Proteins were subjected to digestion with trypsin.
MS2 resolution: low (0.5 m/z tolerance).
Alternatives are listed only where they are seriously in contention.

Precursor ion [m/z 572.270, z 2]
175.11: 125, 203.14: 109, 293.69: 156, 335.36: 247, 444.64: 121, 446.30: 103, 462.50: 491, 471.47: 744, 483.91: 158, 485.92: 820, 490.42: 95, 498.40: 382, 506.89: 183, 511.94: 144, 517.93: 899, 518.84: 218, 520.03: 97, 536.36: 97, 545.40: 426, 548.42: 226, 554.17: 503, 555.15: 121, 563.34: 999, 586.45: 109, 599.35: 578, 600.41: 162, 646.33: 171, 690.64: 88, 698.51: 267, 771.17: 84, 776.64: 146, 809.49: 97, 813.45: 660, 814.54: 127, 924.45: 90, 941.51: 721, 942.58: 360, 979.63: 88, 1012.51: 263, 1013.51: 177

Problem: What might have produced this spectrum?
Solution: MAQDVTYSTK
Confidence: 0.99
Alternatives: none in contention

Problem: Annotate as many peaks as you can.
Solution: 563.34 = precursor-H2O++; 471.47 = y8++; 941.51 = y8+; 813.45 = y7+; 599.35 = y5+; 545.40 = b5+; 498.40 = y4+; 942.58 = y8+ isotope; 698.51 = y6+; 1012.51 = y9+; 335.36 = y3+; 506.89 = y9++; 1013.51 = y9+ isotope; 646.33 = b6+; 600.41 = y5+ isotope; 814.54 = y7+ isotope; 175.11 = a2+; 203.14 = b2+; 446.30 = b4+; 809.49 = b7+; 924.45 = y8-NH3+

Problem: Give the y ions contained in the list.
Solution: y3, y4, y5, y6, y7, y8 and y9.

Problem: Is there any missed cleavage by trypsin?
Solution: No, none.

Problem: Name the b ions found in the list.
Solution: b2, b4, b5, b6 and b7.